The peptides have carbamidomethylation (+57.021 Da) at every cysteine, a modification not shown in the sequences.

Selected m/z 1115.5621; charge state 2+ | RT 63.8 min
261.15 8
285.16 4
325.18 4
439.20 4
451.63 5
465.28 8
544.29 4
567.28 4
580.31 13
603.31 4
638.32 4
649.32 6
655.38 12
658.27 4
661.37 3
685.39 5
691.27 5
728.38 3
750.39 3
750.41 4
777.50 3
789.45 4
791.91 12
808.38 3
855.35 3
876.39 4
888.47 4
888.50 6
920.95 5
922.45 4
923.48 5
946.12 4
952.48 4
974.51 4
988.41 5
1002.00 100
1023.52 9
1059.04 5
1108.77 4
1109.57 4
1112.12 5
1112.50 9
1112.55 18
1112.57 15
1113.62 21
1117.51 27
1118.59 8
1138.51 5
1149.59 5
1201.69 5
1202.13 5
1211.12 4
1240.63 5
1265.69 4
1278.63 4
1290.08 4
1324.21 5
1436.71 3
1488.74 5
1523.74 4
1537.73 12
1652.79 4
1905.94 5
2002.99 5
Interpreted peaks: 888.50 (y9), 1278.63 (y13), 1537.73 (y16 +GDS), 1905.94 (y20), 2002.99 (y21 +P), 1002.00 (y21^2+), 325.18 (b3 +NLP), 580.31 (b6 +PSA), 750.41 (b8 +IG), 952.48 (b10 +DS), 1023.52 (b11 +A), 567.28 (y11-NH3^2+)
Likeliest peptide: NLPPSAIGDSAGFDAMGLLAANK 90%
Modifications: none
Precursor error: -0.1 ppm
Intensity explained: 35%
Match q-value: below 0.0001
Observed mass: 2229.110 Da
Residues whose order the peaks leave open: N1-L2, P4-A6, D9-S10, G12-D14, A15-K23

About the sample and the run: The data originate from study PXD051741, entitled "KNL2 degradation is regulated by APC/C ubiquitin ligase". Source organism: Arabidopsis thaliana. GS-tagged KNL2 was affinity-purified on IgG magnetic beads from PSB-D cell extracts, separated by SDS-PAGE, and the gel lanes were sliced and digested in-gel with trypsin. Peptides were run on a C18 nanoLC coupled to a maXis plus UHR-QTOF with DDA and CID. The sample: extract: IgG bead affinity purification, in-gel tryptic digest. The digesting enzyme was trypsin. Data were collected on maXis.